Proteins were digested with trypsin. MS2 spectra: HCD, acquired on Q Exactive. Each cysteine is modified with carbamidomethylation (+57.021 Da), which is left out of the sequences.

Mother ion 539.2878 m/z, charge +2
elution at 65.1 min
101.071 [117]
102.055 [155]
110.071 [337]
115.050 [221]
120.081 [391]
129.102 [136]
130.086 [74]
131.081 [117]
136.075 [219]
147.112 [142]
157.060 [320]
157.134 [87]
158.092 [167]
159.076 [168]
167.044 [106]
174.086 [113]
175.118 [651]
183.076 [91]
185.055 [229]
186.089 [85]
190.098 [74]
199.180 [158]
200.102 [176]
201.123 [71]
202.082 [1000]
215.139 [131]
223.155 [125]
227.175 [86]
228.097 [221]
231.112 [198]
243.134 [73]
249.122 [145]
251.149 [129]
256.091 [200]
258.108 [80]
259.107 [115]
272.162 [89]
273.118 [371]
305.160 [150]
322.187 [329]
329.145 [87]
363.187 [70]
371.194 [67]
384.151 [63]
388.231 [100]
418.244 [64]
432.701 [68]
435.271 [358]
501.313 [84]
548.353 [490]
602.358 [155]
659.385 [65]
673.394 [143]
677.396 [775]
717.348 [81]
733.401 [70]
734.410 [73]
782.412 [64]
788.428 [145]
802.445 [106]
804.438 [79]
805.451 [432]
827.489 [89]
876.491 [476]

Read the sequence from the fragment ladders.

Charge 2+ and m/z 539.2878 put the neutral mass of the precursor at 1076.561 Da.

Take water plus a proton (19.018) as the start and read the y series from the C-terminus:
y1 175.118: +156.100 = R
y2 322.187: +147.069 = F
y3 435.271: +113.084 = L/I
y4 548.353: +113.082 = L/I
y5 677.396: +129.043 = E
y6 805.451: +128.055 = Q
y7 876.491: +71.040 = A
Gap between the last y ion and the whole peptide (MH+): 201.08 = a gap (could be N + S, in either order)

Reading from the N-terminal end, the b series starts at a proton (1.007):
b2 202.082: +201.075 = a gap (could be N + S, in either order)
b3 273.118: +71.036 = A

These singly charged ions give only part of the sequence: {201.075}AQELLFR. Read L as L or I.

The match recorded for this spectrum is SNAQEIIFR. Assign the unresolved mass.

Gap 201.075 -> SN (201.075)
Its calculated mass is 1076.561 Da, and the precursor gives 1076.561.

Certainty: 0.99
Fragment matches: 202.082: b2, 677.396: y5, 175.118: y1, 548.353: y4, 876.491: y7, 805.451: y6, 120.081: Imm-F, 273.118: b3, 435.271: y3, 322.187: y2, 185.055: b2-NH3, 256.091: b3-NH3, 200.102: internal AQ, 158.092: y1-NH3, 199.180: internal II-CO, 102.055: Imm-E, 305.160: y2-NH3, 788.428: y6-NH3, 215.139: internal EI-CO, 101.071: Imm-Q, 174.086: a2, 329.145: internal AQE, 227.175: internal II, 258.108: internal QE, 243.134: internal EI, 371.194: internal QEI, 659.385: y5-H2O, 418.244: y3-NH3, 384.151: b4-NH3